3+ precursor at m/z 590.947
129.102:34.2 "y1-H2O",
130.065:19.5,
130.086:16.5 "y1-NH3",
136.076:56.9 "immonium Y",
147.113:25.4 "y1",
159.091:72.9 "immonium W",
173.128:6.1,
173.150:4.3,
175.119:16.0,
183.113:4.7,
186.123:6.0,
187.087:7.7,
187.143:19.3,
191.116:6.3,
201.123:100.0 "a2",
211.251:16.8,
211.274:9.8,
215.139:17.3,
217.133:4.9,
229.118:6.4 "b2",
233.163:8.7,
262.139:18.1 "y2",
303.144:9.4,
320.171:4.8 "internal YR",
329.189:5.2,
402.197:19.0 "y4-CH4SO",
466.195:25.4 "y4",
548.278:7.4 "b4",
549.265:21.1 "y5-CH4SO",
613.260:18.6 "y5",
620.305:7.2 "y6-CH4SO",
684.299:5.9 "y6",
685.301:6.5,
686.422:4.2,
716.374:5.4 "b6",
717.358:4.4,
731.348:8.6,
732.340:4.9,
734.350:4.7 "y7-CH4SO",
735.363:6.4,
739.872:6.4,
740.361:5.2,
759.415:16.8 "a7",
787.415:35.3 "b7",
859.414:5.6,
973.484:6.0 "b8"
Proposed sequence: DIYRPAAWNAFGM[Oxidation]DK
Chance of being right: 99%
Next best: none found
Modified residues: oxidation on M13; Elemental formula: C80H115N21O23S; Theoretical neutral mass: 1769.8195 Da; Cleavages seen: 10 of 14; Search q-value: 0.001; Neutral mass: 1769.819 Da; Order not fixed by the main ion series: D1-I2, Y3-R4, P5-A6, G12-M13

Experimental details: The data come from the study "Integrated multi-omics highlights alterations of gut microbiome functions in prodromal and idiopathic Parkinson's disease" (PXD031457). Experimental condition: organism: human gut metagenome; material: feces. The peptides result from digestion with trypsin. Data acquired on Q Exactive HF.